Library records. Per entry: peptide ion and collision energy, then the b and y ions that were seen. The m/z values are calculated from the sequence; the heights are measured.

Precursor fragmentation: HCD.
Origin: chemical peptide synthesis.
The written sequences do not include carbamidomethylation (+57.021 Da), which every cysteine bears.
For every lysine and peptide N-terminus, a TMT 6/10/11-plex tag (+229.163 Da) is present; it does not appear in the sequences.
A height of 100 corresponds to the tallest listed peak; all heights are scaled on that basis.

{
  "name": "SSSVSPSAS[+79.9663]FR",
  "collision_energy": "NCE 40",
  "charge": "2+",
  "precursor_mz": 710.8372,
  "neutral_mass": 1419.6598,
  "MZ": [175.119, 317.202, 322.187, 404.234, 491.266, 590.335, 677.367, 861.452, 932.489],
  "abundance": [100, 33, 25, 20, 43, 49, 79, 14, 10],
  "assignment": ["y1", "b1", "y2", "b2", "b3", "b4", "b5", "b7", "b8"]
}

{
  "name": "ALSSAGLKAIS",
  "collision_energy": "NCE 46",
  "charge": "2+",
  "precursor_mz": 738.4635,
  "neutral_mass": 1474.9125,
  "MZ": [301.207, 414.291, 501.323, 588.355, 593.882, 629.400, 647.429, 659.393, 716.414, 760.513, 817.534, 829.498, 888.572, 1062.636],
  "abundance": [100, 52, 44, 47, 24, 9, 14, 33, 82, 4, 9, 31, 4, 3],
  "assignment": ["b1", "b2", "b3", "b4", "b8^2+", "b9^2+", "y4", "b5", "b6", "y5", "y6", "b7", "y7", "y9"]
}

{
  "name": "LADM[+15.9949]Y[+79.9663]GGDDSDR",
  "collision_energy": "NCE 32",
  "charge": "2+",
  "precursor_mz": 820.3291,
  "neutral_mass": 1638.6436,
  "MZ": [175.119, 290.146, 343.254, 377.178, 414.291, 492.205, 529.318, 607.232, 664.253, 676.354, 721.275, 919.383, 964.304, 976.405, 1111.340, 1148.453, 1226.367, 1263.480, 1297.404, 1465.539],
  "abundance": [94, 5, 45, 100, 28, 71, 94, 7, 6, 6, 8, 4, 8, 4, 17, 15, 5, 16, 9, 14],
  "assignment": ["y1", "y2", "b1", "y3", "b2", "y4", "b3", "y5", "y6", "b4", "y7", "b5", "y8", "b6", "y9", "b8", "y10", "b9", "y11", "b11"]
}

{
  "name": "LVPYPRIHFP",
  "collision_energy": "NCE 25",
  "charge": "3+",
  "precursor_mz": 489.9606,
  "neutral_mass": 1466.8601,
  "MZ": [116.071, 263.139, 343.254, 383.722, 442.323, 478.300, 534.842, 603.371, 676.906, 702.439, 766.436],
  "abundance": [34, 13, 1, 2, 8, 2, 3, 100, 70, 1, 3],
  "assignment": ["y1", "y2", "b1", "y6^2+", "b2", "b6^2+", "b7^2+", "b8^2+", "b9^2+", "b4", "y6"]
}

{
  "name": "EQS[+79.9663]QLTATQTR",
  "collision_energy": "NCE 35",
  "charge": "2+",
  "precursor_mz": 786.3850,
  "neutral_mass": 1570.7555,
  "MZ": [175.119, 276.167, 359.213, 404.225, 487.271, 505.273, 576.310, 677.358, 790.442, 895.412, 918.500, 1067.497],
  "abundance": [70, 19, 100, 17, 57, 28, 37, 40, 29, 12, 46, 4],
  "assignment": ["y1", "y2", "b1", "y3", "b2", "y4", "y5", "y6", "y7", "b5", "y8", "b7"]
}

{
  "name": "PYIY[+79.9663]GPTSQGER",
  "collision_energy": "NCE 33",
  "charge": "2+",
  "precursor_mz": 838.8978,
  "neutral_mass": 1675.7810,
  "MZ": [175.119, 304.162, 327.223, 361.183, 489.242, 490.286, 576.274, 603.370, 774.374, 831.396, 846.400, 903.422, 1074.425, 1101.522, 1187.509, 1316.613, 1350.573, 1373.634, 1502.677],
  "abundance": [100, 9, 5, 34, 20, 91, 30, 70, 30, 63, 45, 34, 48, 17, 33, 9, 18, 5, 43],
  "assignment": ["y1", "y2", "b1", "y3", "y4", "b2", "y5", "b3", "y7", "y8", "b4", "b5", "y9", "b7", "y10", "b9", "y11", "b10", "b11"]
}